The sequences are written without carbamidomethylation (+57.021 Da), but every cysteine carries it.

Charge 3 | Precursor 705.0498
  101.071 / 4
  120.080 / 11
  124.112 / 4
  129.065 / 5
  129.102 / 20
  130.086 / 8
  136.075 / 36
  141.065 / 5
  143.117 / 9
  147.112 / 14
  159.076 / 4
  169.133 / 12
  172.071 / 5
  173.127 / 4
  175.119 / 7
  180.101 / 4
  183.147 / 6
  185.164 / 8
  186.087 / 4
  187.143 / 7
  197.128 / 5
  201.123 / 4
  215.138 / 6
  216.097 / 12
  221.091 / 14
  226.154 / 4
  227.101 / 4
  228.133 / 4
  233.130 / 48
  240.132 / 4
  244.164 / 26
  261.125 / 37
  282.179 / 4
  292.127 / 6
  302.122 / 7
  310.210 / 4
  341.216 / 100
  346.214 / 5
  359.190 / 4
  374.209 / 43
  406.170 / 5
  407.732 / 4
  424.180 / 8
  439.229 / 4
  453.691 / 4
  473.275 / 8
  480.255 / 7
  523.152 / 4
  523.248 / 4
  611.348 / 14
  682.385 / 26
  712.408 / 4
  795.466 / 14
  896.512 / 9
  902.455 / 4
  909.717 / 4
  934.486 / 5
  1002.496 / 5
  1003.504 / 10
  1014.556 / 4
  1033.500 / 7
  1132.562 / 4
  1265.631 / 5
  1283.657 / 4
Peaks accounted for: y(3) = 341.216, a(2) = 233.130, b(3) = 374.209, b(2) = 261.125, y(2) = 244.164, y(7) = 682.385, y(1)-H2O = 129.102, y(8) = 795.466, y(6) = 611.348, y(1) = 147.112, int(NT) = 216.097, y(9) = 896.512, b(4) = 473.275, y(1)-NH3 = 130.086, int(IT-CO) = 187.143, int(IT) = 215.138, int(AG) = 129.065, int(TG-H2O) = 141.065, int(GN) = 172.071, y(13)-NH3 = 1265.631, b(2)-CH4SO = 197.128, a(3) = 346.214, b(3)-CH4SO = 310.210, int(GSIT) = 359.190, b(7)-H2O = 712.408, int(AG-CO) = 101.071, int(SI) = 201.123, y(2)-H2O = 226.154, int(TG) = 159.076, int(SI-CO) = 173.127
What it could be:
1) M[Oxidation]IIVGSITGNTNTLAGNVPPK: 0.99
Modifications: oxidation on M1
Precursor error: +1.3 ppm
Intensity explained: 67%
Backbone bonds with an ion: 10 of 20
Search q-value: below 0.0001
Observed mass: 2112.128 Da

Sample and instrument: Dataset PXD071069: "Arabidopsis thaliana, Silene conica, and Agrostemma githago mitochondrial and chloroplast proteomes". Recorded for this sample: organism: Arabidopsis thaliana; strain: Col-0; material: purified chloroplasts from rosette leaves; time: about 9 weeks after sowing; medium: potting mix, short day (10 h light); extract: PreOmics iST lysis, S-trap tryptic digest. Enzyme used for proteolysis: trypsin. Data were collected with HCD fragmentation on Q Exactive HF.